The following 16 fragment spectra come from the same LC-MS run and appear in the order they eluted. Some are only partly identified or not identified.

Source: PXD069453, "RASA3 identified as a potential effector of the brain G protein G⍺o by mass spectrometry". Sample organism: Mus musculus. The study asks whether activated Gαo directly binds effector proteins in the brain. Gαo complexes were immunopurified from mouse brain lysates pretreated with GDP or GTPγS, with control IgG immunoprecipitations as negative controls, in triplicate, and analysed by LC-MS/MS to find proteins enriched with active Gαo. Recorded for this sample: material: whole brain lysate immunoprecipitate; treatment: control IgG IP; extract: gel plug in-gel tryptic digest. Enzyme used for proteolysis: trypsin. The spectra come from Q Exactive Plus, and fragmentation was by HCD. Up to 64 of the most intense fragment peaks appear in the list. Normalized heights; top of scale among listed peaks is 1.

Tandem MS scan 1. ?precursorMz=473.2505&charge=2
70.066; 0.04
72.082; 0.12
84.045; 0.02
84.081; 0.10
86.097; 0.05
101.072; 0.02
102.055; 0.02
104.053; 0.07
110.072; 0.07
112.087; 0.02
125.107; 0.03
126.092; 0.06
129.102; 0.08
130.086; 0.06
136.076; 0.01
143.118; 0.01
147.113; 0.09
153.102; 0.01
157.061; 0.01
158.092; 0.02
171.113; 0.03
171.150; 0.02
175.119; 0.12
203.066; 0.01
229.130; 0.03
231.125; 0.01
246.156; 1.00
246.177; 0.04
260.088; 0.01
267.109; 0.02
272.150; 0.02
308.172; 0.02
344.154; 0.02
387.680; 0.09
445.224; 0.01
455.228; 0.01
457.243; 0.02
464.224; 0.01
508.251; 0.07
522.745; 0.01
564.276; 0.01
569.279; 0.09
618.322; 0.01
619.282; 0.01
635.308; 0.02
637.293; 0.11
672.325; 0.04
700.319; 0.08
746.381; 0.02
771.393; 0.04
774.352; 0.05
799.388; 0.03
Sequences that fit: {"[+26.0157]-RGNTNMVK": 0.50}
Ions assigned:
Imm-V	72.08
Imm-K-NH3	84.08
Imm-M	104.05
Imm-R-NH3	112.09
y1-H2O	129.10
y1-NH3	130.09
y1	147.11
b5	569.28
a6	672.33
b6	700.32
a7	771.39
b7	799.39

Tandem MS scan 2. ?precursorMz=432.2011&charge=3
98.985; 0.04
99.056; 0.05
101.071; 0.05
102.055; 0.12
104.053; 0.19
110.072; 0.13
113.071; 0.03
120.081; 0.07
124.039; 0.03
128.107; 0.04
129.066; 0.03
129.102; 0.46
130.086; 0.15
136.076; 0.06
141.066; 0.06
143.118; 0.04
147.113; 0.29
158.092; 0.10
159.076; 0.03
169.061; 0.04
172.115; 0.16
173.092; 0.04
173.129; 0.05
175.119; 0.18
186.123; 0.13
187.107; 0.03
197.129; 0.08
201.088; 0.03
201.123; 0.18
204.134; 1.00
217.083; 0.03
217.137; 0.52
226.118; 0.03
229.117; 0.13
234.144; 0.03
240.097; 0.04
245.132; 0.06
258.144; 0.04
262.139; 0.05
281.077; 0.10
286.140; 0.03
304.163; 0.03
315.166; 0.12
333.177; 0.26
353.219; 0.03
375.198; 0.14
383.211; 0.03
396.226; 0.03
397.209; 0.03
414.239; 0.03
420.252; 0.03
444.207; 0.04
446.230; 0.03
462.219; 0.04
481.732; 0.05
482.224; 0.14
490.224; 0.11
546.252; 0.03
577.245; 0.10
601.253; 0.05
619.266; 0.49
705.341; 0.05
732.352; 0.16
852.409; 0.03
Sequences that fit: {"NAEQFKDQ[+0.9840]ADK": 0.99}
Modified residues: deamidation on Q8; Bond coverage: 7 of 10; From protein: Myosin-9 (Myh9, Q8VDD5); Location: 1857-1867; Protein's organism: Mus musculus
Ions assigned:
Imm-Q	101.07
Imm-E	102.06
Imm-F	120.08
y1-H2O	129.10
y1-NH3	130.09
y1	147.11
a2	158.09
b2-NH3	169.06
y2	262.14
y3-H2O	315.17
y3	333.18
y4-H2O	444.21
y4	462.22
y8-H2O²⁺	481.73
y8-NH3²⁺	482.22
y9-H2O²⁺	546.25
y5	577.25
y6	705.34
y7	852.41

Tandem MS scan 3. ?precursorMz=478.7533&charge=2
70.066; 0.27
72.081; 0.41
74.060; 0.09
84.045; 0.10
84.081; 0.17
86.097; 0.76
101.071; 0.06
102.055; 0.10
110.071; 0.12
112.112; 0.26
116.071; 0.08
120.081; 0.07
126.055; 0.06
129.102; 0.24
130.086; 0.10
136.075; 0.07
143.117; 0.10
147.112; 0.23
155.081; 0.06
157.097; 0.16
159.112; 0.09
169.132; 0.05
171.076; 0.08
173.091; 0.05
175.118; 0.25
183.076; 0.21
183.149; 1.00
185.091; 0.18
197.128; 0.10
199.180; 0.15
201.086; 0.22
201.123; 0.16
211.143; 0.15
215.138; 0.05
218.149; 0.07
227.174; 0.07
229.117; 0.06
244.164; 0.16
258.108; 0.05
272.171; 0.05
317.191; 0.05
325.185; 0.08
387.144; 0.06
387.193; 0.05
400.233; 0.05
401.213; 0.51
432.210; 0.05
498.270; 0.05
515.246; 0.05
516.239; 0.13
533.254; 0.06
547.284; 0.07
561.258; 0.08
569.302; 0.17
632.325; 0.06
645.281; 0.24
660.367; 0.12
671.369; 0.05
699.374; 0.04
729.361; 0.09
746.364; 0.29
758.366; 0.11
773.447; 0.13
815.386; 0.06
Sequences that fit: {"[+26.0157]-AINVQEEK": 0.40}
Ions assigned:
a1	70.07
Imm-V	72.08
Imm-E-H2O	84.05
Imm-K-NH3	84.08
Imm-L/I	86.10
Imm-Q	101.07
Imm-E	102.06
y1-H2O	129.10
y1-NH3	130.09
y1	147.11
a2	183.15
b2	211.14
b3	325.19
y4-H2O	515.25
y4	533.25
y5	632.33
y6	746.36

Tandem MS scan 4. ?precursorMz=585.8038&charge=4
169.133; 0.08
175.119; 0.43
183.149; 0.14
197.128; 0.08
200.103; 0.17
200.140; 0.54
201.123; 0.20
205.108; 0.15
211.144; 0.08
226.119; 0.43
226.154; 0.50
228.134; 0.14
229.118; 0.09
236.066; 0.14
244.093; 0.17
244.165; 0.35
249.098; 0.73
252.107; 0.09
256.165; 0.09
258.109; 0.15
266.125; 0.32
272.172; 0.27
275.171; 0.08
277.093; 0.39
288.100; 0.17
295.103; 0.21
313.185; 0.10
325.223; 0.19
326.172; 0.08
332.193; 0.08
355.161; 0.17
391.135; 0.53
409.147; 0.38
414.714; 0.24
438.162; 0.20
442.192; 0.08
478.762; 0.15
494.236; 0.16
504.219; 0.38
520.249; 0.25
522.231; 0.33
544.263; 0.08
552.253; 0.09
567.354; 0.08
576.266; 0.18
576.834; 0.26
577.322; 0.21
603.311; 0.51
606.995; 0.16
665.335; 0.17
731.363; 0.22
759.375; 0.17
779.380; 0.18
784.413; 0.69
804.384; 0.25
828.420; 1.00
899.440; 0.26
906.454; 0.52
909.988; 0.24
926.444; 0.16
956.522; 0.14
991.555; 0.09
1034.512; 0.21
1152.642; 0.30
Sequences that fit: {"[+42.0106]-DHNIPQESPKPVKPQGELER": 0.40}
Ions assigned:
y1	175.12
b2-H2O	277.09
b2	295.10
internal SPK	313.19
internal KPV	325.22
internal PQE	355.16
b3-H2O	391.14
b3	409.15
y7²⁺	414.71
internal PQES	442.19
y8²⁺	478.76
a4	494.24
b4-H2O	504.22
b4	522.23
y5	603.31
y16³⁺	607.00
y6	731.36
y7	828.42
y16²⁺	909.99
y8	956.52
y10	1152.64

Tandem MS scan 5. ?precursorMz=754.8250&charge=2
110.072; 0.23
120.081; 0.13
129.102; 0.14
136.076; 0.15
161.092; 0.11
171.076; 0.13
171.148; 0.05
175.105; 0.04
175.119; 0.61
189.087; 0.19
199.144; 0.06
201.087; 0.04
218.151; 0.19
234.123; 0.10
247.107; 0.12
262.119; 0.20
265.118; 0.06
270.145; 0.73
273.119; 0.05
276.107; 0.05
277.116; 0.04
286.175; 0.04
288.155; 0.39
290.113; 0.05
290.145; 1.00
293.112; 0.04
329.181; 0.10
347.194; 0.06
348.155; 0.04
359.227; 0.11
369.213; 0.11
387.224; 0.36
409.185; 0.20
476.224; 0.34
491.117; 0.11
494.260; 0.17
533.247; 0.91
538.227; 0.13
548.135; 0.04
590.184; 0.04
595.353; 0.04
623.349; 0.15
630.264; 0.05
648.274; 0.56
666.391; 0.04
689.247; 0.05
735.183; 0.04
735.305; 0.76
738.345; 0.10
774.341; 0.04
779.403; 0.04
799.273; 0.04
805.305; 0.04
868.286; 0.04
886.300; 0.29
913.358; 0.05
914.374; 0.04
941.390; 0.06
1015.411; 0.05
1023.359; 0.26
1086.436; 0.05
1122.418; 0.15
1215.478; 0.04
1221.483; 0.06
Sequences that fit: {"TSVVVHC[+47.9847]SDGWDR": 0.90}
Modified residues: trioxidation on C7; Bond coverage: 11 of 12
Ions assigned:
Imm-H	110.07
a2	161.09
b2-H2O	171.08
internal VV-CO	171.15
y1	175.12
b2	189.09
internal VV	199.14
b3-H2O	270.15
y2-NH3	273.12
internal SVV	286.18
b3	288.16
y2	290.15
a4	359.23
b4-H2O	369.21
b4	387.22
y3	476.22
internal HC[+47.9847]SD	491.12
y4	533.25
a6	595.35
b6	623.35
y5-H2O	630.26
y5	648.27
y6	735.31
b7	774.34
y7-H2O	868.29
y7	886.30
b10-H2O	1015.41
y8	1023.36
y9	1122.42
y10	1221.48

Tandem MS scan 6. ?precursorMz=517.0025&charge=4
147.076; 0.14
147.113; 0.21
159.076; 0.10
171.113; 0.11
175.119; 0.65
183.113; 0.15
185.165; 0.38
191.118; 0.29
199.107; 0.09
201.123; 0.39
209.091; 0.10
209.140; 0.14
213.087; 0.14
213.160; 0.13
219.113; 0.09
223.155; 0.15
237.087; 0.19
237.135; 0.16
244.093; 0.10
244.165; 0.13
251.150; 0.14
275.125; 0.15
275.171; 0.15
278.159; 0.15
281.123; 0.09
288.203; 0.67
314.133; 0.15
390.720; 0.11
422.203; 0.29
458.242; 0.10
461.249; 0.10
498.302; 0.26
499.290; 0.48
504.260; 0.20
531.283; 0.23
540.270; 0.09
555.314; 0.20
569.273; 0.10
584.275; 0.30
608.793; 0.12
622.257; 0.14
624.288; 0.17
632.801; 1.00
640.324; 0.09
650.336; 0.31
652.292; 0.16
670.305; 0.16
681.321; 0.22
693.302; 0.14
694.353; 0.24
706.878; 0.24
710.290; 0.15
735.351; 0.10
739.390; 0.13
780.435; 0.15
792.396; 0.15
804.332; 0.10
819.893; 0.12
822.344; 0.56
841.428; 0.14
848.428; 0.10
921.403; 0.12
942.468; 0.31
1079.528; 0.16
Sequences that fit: {"TPN[+0.9840]LSSSLPC[+57.0215]SHLDSHRR": 0.90}
Modified residues: deamidation on N3 and carbamidomethylation on C10; Bond coverage: 8 of 17; From protein: Drebrin (Dbn1, Q9QXS6); Location: 358-375; Protein's organism: Mus musculus
Ions assigned:
a2	171.11
y1	175.12
b2	199.11
y4²⁺	278.16
b3	314.13
y10³⁺	422.20
y8²⁺	504.26
y4	555.31
y9²⁺	584.28
y10-NH3²⁺	624.29
y10²⁺	632.80
b7-H2O	670.31
internal PC[+57.0215]SHLD	710.29
y14²⁺	819.89

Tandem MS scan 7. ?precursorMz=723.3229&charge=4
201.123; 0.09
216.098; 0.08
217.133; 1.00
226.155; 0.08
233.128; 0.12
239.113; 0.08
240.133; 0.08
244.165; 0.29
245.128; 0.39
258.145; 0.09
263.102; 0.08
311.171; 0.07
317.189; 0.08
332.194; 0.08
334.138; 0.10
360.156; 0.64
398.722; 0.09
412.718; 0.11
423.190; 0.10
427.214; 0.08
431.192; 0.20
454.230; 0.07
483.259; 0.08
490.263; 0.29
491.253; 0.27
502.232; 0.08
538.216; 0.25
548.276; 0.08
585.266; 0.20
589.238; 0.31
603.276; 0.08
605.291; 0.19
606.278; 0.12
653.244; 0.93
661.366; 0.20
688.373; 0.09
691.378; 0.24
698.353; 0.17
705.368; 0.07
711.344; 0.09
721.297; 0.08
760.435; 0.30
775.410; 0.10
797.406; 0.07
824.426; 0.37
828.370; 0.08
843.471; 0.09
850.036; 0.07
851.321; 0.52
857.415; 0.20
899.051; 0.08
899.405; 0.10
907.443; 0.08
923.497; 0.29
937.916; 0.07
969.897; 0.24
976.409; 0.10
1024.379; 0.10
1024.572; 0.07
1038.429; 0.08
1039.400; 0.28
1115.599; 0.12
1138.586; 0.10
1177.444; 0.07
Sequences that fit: {"VPFDAATLHTSTAMAAQ[+0.9840]HGM[+15.9949]DDDGTGQK": 0.35, "VPFDAATLHTSTAMAAQHGM[+15.9949]DDDGTGQK as its M+1 isotope": 0.05, "VPFDAATLHTSTAMAAQHGM[+15.9949]DDDGTGQ[+0.9840]K": 0.05}
Ions assigned, taking the likeliest candidate:
y2-NH3	258.15
y3	332.19
y5	490.26
y6	605.29
y19²⁺	969.90
y20²⁺	1038.43
y10	1039.40

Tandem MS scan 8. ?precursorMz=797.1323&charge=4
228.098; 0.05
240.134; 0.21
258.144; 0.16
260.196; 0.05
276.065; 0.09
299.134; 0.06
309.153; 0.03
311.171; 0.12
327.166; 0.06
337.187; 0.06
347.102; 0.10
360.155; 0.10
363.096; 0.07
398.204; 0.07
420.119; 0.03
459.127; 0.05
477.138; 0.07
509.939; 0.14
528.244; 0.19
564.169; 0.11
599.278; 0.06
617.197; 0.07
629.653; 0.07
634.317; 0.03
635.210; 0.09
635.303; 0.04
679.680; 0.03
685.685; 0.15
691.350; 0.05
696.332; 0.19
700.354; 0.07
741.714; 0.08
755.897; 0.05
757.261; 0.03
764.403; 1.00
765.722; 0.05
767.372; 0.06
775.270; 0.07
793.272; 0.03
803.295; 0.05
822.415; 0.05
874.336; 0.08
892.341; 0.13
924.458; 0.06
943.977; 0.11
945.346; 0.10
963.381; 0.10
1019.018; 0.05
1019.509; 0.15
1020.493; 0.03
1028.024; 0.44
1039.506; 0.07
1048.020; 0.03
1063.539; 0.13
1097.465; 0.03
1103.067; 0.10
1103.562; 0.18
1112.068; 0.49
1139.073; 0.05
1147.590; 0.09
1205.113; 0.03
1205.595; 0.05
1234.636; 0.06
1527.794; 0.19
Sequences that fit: {"VASASGGSC[+57.0215]DAPAPAPFN[+0.9840]HRPGRPYC[+57.0215]PFIK": 0.90}
Modified residues: carbamidomethylation on C9, deamidation on N18 and carbamidomethylation on C26; Bond coverage: 10 of 29; From protein: Drebrin (Dbn1, Q9QXS6); Location: 300-329; Protein's organism: Mus musculus
Ions assigned:
b3-H2O	240.13
b3	258.14
y2	260.20
internal C[+57.0215]D	276.07
b4-H2O	311.17
internal APAP	337.19
internal C[+57.0215]DA	347.10
internal PFN[+0.9840]	360.16
internal SC[+57.0215]D	363.10
b5-H2O	398.20
internal GSC[+57.0215]D	420.12
y12³⁺	509.94
internal PAPFN[+0.9840]	528.24
b8-H2O	599.28
y15³⁺	629.65
y17³⁺	685.69
y19³⁺	741.71
y12-NH3²⁺	755.90
y12²⁺	764.40
b10-H2O	874.34
b10	892.34
y7	924.46
y15²⁺	943.98
b11	963.38
y17-NH3²⁺	1019.51
y17²⁺	1028.02
y18²⁺	1063.54
y19-NH3²⁺	1103.56
y19²⁺	1112.07
y20-NH3²⁺	1139.07
y20²⁺	1147.59
y10	1234.64
y12	1527.79

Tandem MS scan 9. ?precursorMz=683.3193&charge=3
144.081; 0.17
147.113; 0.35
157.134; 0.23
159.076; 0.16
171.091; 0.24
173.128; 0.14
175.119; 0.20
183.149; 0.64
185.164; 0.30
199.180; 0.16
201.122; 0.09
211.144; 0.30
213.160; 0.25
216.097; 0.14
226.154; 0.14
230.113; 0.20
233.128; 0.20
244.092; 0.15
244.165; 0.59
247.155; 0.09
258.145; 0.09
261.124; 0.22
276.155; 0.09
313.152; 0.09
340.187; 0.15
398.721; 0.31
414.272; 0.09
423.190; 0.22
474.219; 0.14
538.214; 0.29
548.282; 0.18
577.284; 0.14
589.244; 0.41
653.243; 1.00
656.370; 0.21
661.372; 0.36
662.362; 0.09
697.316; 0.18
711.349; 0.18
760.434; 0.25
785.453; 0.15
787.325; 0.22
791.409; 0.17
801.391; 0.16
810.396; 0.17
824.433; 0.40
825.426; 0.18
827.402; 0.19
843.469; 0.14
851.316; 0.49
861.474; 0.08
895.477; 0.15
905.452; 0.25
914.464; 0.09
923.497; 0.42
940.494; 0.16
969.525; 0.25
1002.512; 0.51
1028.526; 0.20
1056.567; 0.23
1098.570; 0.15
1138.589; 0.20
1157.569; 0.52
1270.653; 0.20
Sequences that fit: {"TQT[-18.0106]AIASEDM[+15.9949]PNTLTEAEK": 0.30}
Ions assigned:
y1	147.11
b2	230.11
y2-H2O	258.15
y2	276.16
b3	313.15
y5	577.28
y12²⁺	697.32
y7	791.41
y8	905.45
y9	1002.51

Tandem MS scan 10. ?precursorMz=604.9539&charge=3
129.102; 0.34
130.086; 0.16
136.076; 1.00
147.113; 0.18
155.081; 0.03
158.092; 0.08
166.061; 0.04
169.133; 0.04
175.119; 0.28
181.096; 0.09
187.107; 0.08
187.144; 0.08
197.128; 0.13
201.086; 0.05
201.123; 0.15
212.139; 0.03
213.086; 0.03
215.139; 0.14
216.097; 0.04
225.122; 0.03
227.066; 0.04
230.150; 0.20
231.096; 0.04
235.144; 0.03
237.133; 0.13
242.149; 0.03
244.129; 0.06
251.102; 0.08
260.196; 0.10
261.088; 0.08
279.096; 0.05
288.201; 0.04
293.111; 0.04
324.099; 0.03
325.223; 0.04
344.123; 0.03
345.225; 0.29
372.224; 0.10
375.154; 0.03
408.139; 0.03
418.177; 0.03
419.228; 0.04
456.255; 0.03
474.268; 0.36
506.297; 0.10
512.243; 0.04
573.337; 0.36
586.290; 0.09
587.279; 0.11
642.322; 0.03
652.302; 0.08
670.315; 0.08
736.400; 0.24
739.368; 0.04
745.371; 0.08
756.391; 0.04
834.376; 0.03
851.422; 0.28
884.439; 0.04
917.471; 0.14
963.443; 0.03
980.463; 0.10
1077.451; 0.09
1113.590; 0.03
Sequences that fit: {"[+26.0157]-NKDQGTYEDYVEGLR": 0.85}
Modified residues: an acetaldehyde adduct on the N-terminus; Bond coverage: 10 of 14; From protein: Myosin light polypeptide 6 (Myl6, Q60605); Location: 80-94; Protein's organism: Mus musculus
Ions assigned:
Imm-Y	136.08
y1-NH3	158.09
y1	175.12
internal KD	244.13
internal DY-CO	251.10
internal DY	279.10
y2	288.20
internal YE	293.11
y3	345.23
internal YED	408.14
y4-H2O	456.26
y4	474.27
b4	512.24
y5	573.34
a6	642.32
b6-H2O	652.30
b6	670.32
y6	736.40
y7	851.42
y8-NH3	963.44
y8	980.46
b9	1077.45

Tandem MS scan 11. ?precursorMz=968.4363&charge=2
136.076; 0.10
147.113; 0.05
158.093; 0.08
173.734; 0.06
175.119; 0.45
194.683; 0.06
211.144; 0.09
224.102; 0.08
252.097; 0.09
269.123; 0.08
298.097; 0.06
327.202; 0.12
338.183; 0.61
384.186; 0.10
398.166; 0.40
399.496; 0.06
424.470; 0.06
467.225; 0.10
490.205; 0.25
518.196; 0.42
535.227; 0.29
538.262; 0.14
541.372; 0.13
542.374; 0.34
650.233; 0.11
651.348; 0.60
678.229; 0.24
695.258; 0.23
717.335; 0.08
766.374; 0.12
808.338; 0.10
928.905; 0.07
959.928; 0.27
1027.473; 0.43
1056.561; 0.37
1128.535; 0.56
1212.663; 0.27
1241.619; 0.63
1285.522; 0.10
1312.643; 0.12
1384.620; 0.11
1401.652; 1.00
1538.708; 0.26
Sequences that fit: {"[+26.0157]-QNEHC[+57.0215]LTNFDLAEYR": 0.80}
Ions assigned:
Imm-Y	136.08
y1-NH3	158.09
y1	175.12
b2-NH3	252.10
b2	269.12
internal HC[+57.0215]	298.10
y2	338.18
b3	398.17
y3	467.23
b4-NH3	518.20
b4	535.23
y4	538.26
y5	651.35
b5-NH3	678.23
b5	695.26
y6	766.37
b6	808.34
prec-NH3²⁺	959.93
y9	1128.54
y10	1241.62
b10	1285.52
y11-NH3	1384.62
y11	1401.65
y12	1538.71

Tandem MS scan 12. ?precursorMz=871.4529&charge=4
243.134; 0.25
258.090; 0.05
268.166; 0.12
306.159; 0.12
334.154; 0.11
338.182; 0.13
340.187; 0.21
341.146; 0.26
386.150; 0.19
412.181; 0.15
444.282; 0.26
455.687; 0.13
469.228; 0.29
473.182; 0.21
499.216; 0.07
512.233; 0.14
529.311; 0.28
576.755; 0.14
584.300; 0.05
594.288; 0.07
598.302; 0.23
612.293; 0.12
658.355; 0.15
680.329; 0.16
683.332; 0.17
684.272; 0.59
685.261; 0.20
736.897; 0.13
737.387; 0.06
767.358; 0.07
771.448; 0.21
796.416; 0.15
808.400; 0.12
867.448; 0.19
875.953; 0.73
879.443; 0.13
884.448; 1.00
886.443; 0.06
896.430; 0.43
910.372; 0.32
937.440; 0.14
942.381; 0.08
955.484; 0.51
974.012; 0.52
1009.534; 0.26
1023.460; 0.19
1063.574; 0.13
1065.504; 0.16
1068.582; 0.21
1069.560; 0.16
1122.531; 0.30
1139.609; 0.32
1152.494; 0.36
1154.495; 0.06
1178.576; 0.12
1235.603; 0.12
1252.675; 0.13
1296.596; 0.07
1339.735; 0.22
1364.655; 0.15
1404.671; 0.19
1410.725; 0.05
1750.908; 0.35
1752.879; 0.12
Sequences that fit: {"VLPC[+57.0215]QSPNPELEVAPVPDQASLALAPEEPERK as its M+2 isotope": 0.99}
Modified residues: carbamidomethylation on C4; Bond coverage: 16 of 31; From protein: Period circadian protein homolog 1 (Per1, O35973); Location: 587-618; Protein's organism: Mus musculus
Ions assigned:
internal EL	243.13
internal PC[+57.0215]	258.09
internal VAP	268.17
internal PEL	340.19
internal NPE	341.15
internal PC[+57.0215]Q	386.15
internal PDQA	412.18
internal PELE	469.23
internal PC[+57.0215]QS	473.18
internal PDQAS	499.22
y4	529.31
y16³⁺	584.30
b5	598.30
y5	658.36
internal PNPELE	680.33
y16-NH3²⁺	867.45
y16²⁺	875.95
y7	884.45
b8	896.43
y8	955.48
y18²⁺	974.01
y19²⁺	1009.53
y9	1068.58
b10	1122.53
y10	1139.61
b11	1235.60
y11	1252.68
y12	1339.74
b12	1364.66
y16	1750.91

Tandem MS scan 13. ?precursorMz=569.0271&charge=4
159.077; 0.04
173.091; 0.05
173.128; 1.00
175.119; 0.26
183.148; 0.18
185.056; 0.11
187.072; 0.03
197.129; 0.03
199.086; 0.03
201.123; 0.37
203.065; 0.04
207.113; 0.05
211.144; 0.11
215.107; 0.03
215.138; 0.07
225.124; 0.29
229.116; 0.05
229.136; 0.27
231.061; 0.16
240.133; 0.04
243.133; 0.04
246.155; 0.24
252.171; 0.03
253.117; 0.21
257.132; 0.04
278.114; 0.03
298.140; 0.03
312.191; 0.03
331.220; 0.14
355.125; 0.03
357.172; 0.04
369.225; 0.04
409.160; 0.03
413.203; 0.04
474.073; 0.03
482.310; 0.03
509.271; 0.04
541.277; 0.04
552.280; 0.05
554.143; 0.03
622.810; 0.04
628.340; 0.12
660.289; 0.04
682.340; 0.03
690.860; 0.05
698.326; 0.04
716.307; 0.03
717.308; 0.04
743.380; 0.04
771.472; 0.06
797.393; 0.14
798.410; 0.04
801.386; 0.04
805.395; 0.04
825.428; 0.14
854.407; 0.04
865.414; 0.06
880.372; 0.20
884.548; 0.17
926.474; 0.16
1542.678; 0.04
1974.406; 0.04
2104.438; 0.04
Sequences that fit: {"SIDDLEDQLYHQLEQN[+0.9840]RR": 0.70, "SIDDLEDQLYHQ[+0.9840]LEQNRR": 0.10, "SIDDLEDQLYHQLEQ[+0.9840]NRR": 0.05}
From protein: Tropomyosin 1, alpha (Tpm1, E9Q452); Location: 252-269; Protein's organism: Mus musculus
Ions assigned, taking the likeliest candidate:
a2	173.13
y1	175.12
b2	201.12
b3-H2O	298.14
y2	331.22
y8²⁺	541.28
y9²⁺	622.81
y11²⁺	743.38
y13²⁺	865.41
y7-H2O	926.47

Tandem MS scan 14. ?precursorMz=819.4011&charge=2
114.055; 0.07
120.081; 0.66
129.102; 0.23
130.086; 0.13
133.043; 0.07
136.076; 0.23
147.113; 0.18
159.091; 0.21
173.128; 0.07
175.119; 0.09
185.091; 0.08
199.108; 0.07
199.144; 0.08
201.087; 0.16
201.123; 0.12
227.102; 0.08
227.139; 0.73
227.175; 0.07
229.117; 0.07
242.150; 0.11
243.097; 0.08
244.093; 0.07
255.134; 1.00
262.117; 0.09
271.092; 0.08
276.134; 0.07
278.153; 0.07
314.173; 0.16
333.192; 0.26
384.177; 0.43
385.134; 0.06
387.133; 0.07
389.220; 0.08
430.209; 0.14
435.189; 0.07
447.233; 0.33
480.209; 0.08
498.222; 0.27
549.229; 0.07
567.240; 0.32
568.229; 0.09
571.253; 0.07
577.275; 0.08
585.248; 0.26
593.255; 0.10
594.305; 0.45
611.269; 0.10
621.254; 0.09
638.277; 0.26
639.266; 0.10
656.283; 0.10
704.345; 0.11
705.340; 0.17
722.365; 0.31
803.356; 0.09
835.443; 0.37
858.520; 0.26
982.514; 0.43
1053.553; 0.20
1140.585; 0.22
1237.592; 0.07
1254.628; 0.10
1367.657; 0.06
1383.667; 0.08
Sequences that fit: {"[+26.0157]-LDENSAFLQFNWK": 0.90}
Modified residues: an acetaldehyde adduct on the N-terminus; Bond coverage: 11 of 12; From protein: Spectrin alpha chain, non-erythrocytic 1 (Sptan1, P16546); Location: 1972-1984; Protein's organism: Mus musculus
Ions assigned:
Imm-F	120.08
y1-H2O	129.10
y1-NH3	130.09
y1	147.11
Imm-W	159.09
a2	227.14
internal LQ	242.15
internal EN	244.09
b2	255.13
internal FN	262.12
internal QF	276.13
y2	333.19
b3	384.18
internal FLQ	389.22
y3-NH3	430.21
y3	447.23
b4-H2O	480.21
b4	498.22
b5-H2O	567.24
b5-NH3	568.23
y4-NH3	577.28
b5	585.25
y4	594.31
b6-H2O	638.28
b6-NH3	639.27
b6	656.28
y5-NH3	705.34
y5	722.37
b7	803.36
y6	835.44
y7	982.51
y8	1053.55
y9	1140.59
y10-NH3	1237.59
y10	1254.63
y11	1383.67

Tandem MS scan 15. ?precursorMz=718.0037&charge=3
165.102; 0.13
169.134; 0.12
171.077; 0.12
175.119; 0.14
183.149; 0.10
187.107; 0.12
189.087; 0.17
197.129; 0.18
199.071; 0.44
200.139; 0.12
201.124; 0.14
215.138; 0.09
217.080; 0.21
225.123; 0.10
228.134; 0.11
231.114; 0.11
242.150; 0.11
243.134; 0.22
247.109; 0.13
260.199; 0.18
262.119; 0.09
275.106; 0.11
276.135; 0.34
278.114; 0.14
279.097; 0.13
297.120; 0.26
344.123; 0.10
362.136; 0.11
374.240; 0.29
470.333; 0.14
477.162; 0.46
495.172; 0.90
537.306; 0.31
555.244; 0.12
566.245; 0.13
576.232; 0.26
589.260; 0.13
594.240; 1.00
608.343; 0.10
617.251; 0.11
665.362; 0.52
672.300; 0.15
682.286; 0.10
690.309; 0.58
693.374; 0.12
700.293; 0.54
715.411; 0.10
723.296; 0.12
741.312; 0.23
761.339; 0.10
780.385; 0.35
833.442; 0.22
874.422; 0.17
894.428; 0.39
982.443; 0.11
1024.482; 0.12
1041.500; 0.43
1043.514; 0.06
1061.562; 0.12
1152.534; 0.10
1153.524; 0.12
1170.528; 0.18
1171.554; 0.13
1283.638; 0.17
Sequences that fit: {"[+42.0106]-SSYDVFQLEFNDGAYNIK": 0.85}
Modified residues: acetylation on the N-terminus; Bond coverage: 14 of 17; From protein: Fascin (Fscn1, Q61553); Location: 409-426; Protein's organism: Mus musculus
Ions assigned:
a2	189.09
b2-H2O	199.07
internal NI-CO	200.14
internal LE-CO	215.14
b2	217.08
internal LE-H2O	225.12
internal NI	228.13
internal QL	242.15
internal LE	243.13
y2	260.20
internal FN	262.12
internal FQ	276.14
internal YN	278.11
internal YD	279.10
b3-H2O	362.14
y3	374.24
b4-H2O	477.16
b4	495.17
y4	537.31
a5	566.25
b5-H2O	576.23
b5	594.24
y5	608.34
y6	665.36
b6-H2O	723.30
b6	741.31
y7	780.39
y8	894.43
b8	982.44
y9-NH3	1024.48
y9	1041.50
y10-H2O	1152.53
y10-NH3	1153.52
y10	1170.53
y11	1283.64

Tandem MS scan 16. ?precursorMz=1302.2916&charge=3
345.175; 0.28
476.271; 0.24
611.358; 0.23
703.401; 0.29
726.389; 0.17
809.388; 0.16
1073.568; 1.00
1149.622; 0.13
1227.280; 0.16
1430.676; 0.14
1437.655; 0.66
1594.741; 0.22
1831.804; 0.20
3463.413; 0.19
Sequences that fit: {"LEQEEYM[+15.9949]KEQIPWTLIDFYDNQPC[+57.0215]INLIESK as its M+2 isotope": 0.55}
Ions assigned:
y3-H2O	345.18
y4	476.27
internal PWTLI	611.36
y6	703.40
y9	1073.57
y12	1430.68
b11	1437.66